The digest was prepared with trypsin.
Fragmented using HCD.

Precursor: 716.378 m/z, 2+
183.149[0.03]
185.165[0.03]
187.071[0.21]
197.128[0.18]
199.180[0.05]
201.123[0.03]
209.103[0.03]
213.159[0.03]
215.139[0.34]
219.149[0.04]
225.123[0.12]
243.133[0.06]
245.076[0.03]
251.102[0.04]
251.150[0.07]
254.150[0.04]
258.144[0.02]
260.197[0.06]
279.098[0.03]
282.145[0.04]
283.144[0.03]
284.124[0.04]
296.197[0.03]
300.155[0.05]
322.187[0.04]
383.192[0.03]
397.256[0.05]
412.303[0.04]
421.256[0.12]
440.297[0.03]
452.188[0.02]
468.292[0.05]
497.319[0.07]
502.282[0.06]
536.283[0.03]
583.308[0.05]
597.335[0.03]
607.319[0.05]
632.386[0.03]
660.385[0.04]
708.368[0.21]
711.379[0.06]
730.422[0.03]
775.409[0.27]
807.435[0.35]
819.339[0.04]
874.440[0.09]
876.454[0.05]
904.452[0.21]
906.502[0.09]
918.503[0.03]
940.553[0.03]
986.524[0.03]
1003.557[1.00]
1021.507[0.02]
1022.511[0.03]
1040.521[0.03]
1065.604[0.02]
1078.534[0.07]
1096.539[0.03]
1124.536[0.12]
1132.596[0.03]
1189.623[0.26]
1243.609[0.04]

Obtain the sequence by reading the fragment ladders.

A neutral mass of 1430.741 Da follows from the precursor at m/z 716.378 with charge 2+.

Reading from the C-terminal end, the y series starts at water plus a proton (19.018):
y2 322.187: +303.169 = perhaps F + R (order unknown)
y3 421.256: +99.069 = V
y4 536.283: +115.027 = D
y5 607.319: +71.036 = A
y6 708.368: +101.049 = T
y7 807.435: +99.067 = V
y8 906.502: +99.067 = V
y9 1003.557: +97.055 = P
y10 1132.596: +129.039 = E
y11 1189.623: +57.027 = G
Remainder from the last y ion to MH+: 242.13 = perhaps E + L/I, or K + N (order unknown)

b-ion ladder, read starting at the N-terminus, from a single proton (1.007):
b2 243.133: +242.126 = perhaps E + L/I, or K + N (order unknown)
b3 300.155: +57.022 = G

Partial sequence: [242.126]GEPVVTADV[303.169].

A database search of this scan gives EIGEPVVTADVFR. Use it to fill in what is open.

- EI: calculated 242.127, observed 242.126
- FR: calculated 303.170, observed 303.169
Calculated mass 1430.741 Da; observed 1430.741 Da.

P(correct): 99%
Identified fragments: internal-GE at 187.071, internal-PV at 197.128, internal-VT at 201.123, a2 at 215.139, b2-H2O at 225.123, b2 at 243.133, b3-H2O at 282.145, internal-GEP at 284.124, internal-PVV at 296.197, b3 at 300.155, y2 at 322.187, internal-GEPV at 383.192, y3 at 421.256, y9^2 at 502.282, y4 at 536.283, internal-PVVTAD at 583.308, y5 at 607.319, y6 at 708.368, y7 at 807.435, y8 at 906.502, y9-NH3 at 986.524, y9 at 1003.557, y10 at 1132.596, y11 at 1189.623
Further peaks fit a co-eluting peptide: RIGIGYDEYGFYNEAHLK, charge 3, m/z 715.68; its peaks: y2 at 260.197, y3 at 397.256, b4 at 440.297, y4 at 468.292, b5 at 497.319, y5 at 597.335, b6 at 660.385, y6 at 711.379, b7 at 775.409, y7 at 874.440, b8 at 904.452, y8 at 1021.507, y9 at 1078.534, b10 at 1124.536